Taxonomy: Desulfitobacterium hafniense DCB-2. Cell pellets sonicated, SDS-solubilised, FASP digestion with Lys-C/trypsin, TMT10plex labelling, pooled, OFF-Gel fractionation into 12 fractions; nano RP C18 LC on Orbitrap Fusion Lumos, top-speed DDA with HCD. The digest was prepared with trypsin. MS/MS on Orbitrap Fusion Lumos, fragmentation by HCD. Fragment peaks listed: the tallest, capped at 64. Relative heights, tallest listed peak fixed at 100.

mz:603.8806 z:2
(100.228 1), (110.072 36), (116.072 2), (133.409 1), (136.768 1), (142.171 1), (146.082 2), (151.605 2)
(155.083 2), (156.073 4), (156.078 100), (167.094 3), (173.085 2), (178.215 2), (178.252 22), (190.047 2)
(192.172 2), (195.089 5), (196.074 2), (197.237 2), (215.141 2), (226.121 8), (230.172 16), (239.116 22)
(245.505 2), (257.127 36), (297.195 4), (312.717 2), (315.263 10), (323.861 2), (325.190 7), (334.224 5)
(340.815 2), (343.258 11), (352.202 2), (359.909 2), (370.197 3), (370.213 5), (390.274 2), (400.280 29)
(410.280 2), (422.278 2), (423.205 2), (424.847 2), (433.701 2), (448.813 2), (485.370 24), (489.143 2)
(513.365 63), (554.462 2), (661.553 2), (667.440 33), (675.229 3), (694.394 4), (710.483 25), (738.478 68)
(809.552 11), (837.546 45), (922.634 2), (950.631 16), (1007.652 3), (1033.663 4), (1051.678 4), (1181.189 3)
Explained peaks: 156.08 = y1 +H; 257.13 = y2 +T; 370.21 = y3 +L; 694.39 = y7; 343.26 = b1 +[+229.1629]-I; 400.28 = b2 +G; 513.37 = b3 +L; 667.44 = b5 +PG; 738.48 = b6 +A; 837.55 = b7 +V; 950.63 = b8 +L; 1051.68 = b9 +T; 239.12 = y2-H2O; 352.20 = y3-H2O; 1033.66 = b9-H2O; 315.26 = a1; 485.37 = a3; 710.48 = a6; 809.55 = a7; 922.63 = a8; 155.08 = internal-PG; 215.14 = internal-LT; 226.12 = internal-PGA; 325.19 = internal-GLPG; 110.07 = immonium H; 230.17 = intact tag
Possible peptides:
- [+229.1629]-IGLPGAVLTH 99%
Formula: C53[13C]4H96N13[15N]O14
Calculated mass: 1205.7335 Da
Mass error: +10.9 ppm
Matched intensity: 85%
Cleavages seen: 8 of 9
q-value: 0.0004
Protein match: Acetate kinase (ackA, B8FRT2)
Organism: Desulfitobacterium hafniense
Measured neutral mass: 1205.747 Da
Peptide ends: one end was not made by the enzyme
Order not shown by the fragments: P4-G5